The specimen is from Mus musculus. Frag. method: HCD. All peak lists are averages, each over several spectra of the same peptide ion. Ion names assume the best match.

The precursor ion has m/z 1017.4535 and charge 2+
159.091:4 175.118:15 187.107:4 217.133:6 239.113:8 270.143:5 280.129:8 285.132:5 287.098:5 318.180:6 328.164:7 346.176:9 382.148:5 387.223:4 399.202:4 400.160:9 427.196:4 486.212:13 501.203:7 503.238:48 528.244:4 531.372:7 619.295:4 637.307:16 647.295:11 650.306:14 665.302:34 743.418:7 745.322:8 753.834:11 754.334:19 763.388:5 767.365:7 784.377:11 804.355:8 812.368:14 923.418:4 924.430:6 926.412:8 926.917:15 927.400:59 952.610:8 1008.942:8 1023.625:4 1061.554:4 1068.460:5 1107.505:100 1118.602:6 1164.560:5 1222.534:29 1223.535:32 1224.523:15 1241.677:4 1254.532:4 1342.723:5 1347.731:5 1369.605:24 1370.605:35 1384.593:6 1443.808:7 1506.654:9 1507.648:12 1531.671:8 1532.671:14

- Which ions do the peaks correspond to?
  175.118 [y1] | 239.113 [internal-TH] | 280.129 [b3] | 285.132 [internal-HF] | 328.164 [internal-PFT-H2O] | 346.176 [internal-PFT] | 399.202 [a4] | 400.160 [internal-HFD] | 427.196 [b4] | 486.212 [y4-NH3] | 501.203 [internal-THFD] | 503.238 [y4] | 528.244 [b5] | 637.307 [a6] | 647.295 [b6-H2O] | 650.306 [y5] | 665.302 [b6] | 745.322 [y12-NH3(2+)] | 753.834 [y12(2+)] | 763.388 [y6] | 784.377 [a7] | 804.355 [y13(2+)] | 812.368 [b7] | 923.418 [y7] | 926.412 [y15(2+)] | 926.917 [y15(2+) isotope] | 927.400 [b8] | 1008.942 [precursor-NH3(2+)] | 1107.505 [y9] | 1222.534 [y10] | 1223.535 [y10 isotope] | 1224.523 [y10 2nd isotope] | 1369.605 [y11] | 1370.605 [y11 isotope] | 1384.593 [b12] | 1506.654 [y12] | 1507.648 [y12 isotope] | 1531.671 [b13] | 1532.671 [b13 isotope]

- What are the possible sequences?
  E(pyro)APFTHFDPSC(cam)LFPAC(cam)R
How sure: 99%

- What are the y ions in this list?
  y1, y4, y5, y6, y7, y9, y10, y11, y12, y13 and y15.

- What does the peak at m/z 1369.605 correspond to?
  The annotation at m/z 1369.605 is y11, which stands for the last 11 residues (FDPSCLFPACR), charge 1+.

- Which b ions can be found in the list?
  b3, b4, b5, b6, b7, b8, b12 and b13.